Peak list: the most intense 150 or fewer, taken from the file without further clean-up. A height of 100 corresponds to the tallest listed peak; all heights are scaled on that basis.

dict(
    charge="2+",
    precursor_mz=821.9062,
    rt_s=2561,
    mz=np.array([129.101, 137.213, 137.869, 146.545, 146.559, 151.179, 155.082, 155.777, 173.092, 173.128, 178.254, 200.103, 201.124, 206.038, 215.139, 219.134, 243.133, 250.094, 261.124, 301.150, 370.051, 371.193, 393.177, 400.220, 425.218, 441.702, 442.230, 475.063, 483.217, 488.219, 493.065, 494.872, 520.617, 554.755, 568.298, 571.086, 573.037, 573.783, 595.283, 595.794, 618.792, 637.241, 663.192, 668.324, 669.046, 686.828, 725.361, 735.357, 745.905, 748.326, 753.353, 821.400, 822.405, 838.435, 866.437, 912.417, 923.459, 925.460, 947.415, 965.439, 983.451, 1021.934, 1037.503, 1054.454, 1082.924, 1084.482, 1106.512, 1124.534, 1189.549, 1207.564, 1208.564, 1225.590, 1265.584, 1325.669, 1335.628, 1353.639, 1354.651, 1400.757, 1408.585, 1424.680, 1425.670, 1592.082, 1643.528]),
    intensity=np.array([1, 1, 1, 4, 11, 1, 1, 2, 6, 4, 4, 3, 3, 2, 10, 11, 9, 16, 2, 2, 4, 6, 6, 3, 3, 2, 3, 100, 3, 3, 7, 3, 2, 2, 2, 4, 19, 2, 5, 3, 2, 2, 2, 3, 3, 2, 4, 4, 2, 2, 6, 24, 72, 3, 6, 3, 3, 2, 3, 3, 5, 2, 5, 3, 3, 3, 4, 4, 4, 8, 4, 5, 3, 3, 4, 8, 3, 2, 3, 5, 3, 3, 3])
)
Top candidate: LEQASSHIGNSTQATV
Estimated confidence: 0.99
Molecular formula: C67H111N21O27
Mass error: +1.2 ppm
Taxon: Homo sapiens
Order not shown by the fragments: L1-E2, S5-H7, T15-V16
Fragment ions: y2 219.13, a2 215.14, b2 243.13, b12-18 1207.56, b13 1353.64, b8 866.44, b7 753.35, b3 371.19, b12 1225.59, b10 1037.50, b14 1424.68, b11 1124.53, b12-18 M+1 1208.56, b13-18 1335.63, a7 725.36, b4 442.23, b9 923.46, y2-18 201.12, y4-18 400.22, b13 M+1 1354.65, b13-18^2+ 668.32, int. SSHI 425.22, int. TQA 301.15

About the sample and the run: The sample was sourced from Homo sapiens. Cell lysis, HLA class I capture with W6/32 or HLA-DR capture with L243 on Protein A Sepharose, acetic acid elution, MWCO filtration, C18 StageTip desalting; nanoLC-MS/MS on in-house C18 columns, Orbitrap Elite (patients) or Fusion Lumos (cell lines). Recorded for this sample: clinical group: acute myeloid leukemia; extract: HLA-bound peptides (immunoprecipitation). The samples were not digested with a protease. Peptide fragmentation: HCD.